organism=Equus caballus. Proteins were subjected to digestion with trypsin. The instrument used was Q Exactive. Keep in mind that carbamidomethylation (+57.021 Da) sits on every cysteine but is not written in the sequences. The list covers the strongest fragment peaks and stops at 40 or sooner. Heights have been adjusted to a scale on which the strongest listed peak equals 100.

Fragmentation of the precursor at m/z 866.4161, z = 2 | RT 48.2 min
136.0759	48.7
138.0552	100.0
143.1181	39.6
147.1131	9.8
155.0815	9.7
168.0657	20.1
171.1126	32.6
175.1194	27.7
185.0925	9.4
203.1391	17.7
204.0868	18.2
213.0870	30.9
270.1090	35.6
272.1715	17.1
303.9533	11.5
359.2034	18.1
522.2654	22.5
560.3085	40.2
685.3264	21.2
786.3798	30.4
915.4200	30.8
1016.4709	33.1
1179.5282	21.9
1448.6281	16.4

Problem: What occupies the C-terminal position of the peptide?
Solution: R, arginine.

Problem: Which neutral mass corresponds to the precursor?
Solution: 1730.818 Da, found by subtracting 1.00728 from the m/z and multiplying the difference by 2.

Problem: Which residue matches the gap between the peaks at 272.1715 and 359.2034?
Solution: With a residue mass of 87.0320, serine (S) matches the gap of 87.0319.

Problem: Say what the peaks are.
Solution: {"Y immonium": 136.0759, "a2": 143.1181, "internal GP": 155.0815, "b2": 171.1126, "y1": 175.1194, "internal SP": 185.0925, "internal PD": 213.0870, "internal GPD": 270.1090, "y2": 272.1715, "y3": 359.2034, "y4": 522.2654, "y5": 685.3264, "y6": 786.3798, "y7": 915.4200, "y8": 1016.4709, "y9": 1179.5282, "y12": 1448.6281}

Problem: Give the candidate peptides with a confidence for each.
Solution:
1. GLLGPDYTETYYSPR: 99%

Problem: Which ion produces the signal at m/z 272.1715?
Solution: m/z 272.1715 represents y2, namely the last 2 residues (PR), charge 1+.

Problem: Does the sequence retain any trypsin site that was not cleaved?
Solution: There are none.

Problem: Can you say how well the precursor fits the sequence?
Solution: The theoretical m/z is 866.4149, which gives an error of +1.4 ppm.